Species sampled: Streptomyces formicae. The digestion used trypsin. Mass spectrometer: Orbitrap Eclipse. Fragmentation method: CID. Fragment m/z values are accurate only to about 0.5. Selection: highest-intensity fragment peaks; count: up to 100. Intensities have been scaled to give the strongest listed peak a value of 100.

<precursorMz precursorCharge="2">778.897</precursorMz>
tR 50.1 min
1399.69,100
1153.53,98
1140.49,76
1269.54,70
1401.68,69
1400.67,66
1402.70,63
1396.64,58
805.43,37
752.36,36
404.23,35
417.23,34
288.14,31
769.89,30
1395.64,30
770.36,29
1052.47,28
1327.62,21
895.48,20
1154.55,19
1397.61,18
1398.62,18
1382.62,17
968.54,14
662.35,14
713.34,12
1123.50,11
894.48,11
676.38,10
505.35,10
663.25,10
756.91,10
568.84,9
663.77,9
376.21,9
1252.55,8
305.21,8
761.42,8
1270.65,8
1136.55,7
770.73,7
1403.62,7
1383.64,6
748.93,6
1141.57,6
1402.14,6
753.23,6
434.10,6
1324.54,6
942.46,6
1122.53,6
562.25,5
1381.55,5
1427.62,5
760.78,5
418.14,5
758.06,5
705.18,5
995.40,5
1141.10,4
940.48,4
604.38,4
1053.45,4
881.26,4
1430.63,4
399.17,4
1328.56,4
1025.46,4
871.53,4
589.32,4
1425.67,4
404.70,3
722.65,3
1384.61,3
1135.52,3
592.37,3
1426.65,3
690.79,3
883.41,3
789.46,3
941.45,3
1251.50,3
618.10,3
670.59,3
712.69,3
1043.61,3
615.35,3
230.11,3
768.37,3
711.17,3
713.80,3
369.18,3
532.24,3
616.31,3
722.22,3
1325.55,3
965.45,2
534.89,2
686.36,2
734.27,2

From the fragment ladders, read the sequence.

Neutral mass 1555.779 Da (precursor m/z 778.897, 2+).

Starting from water plus a proton (19.018), the y series reads from the C-terminus:
y2 288.14: +269.12 = possibly L/I + R (order not shown)
y3 417.23: +129.09 = E
y4 532.24: +115.01 = D
y5 589.32: +57.08 = G
y6 752.36: +163.04 = Y
y8 995.40: +243.04 = possibly D + Q, or E + N, or G + W, or R + S (order not shown)
y9 1052.47: +57.07 = G
y10 1153.53: +101.06 = T
Interval from the last y ion to the full peptide (MH+): 403.26 = V with the terminal +304.21

b series (read from the N-terminus; start 1.007, a proton):
b1 404.23: +403.22 = V with the terminal +304.21
b2 505.35: +101.12 = T
b3 562.25: +56.90 = G
b4 676.38: +114.13 = N
b5 805.43: +129.05 = E
b6 968.54: +163.11 = Y
b7 1025.46: +56.92 = G
b8 1140.49: +115.03 = D
b9 1269.54: +129.05 = E
b10 1382.62: +113.08 = L/I
The gap from the last b ion to the whole peptide (MH+, less water) is 156.16, which corresponds to R

[TMTpro]-VTGNEYGDEIR matches; calculated mass 1555.780 Da. Caveat: nothing in these steps tells L from I.

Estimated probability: 0.99
What each peak is: 288.14: y2+, 376.21: a1+, 399.17: y3-H2O+, 404.23: b1+, 417.23: y3+, 418.14: y3+ isotope, 505.35: b2+, 532.24: y4+, 562.25: b3+, 589.32: y5+, 676.38: b4+, 734.27: y6-H2O+, 752.36: y6+, 753.23: y6+ isotope, 769.89: precursor-H2O++, 805.43: b5+, 940.48: a6+, 968.54: b6+, 995.40: y8+, 1025.46: b7+, 1052.47: y9+, 1053.45: y9+ isotope, 1122.53: b8-H2O+, 1123.50: b8-NH3+, 1135.52: y10-H2O+, 1136.55: y10-NH3+, 1140.49: b8+, 1153.53: y10+, 1154.55: y10+ isotope, 1251.50: b9-H2O+, 1252.55: b9-NH3+, 1269.54: b9+, 1270.65: b9+ isotope, 1382.62: b10+, 1383.64: b10+ isotope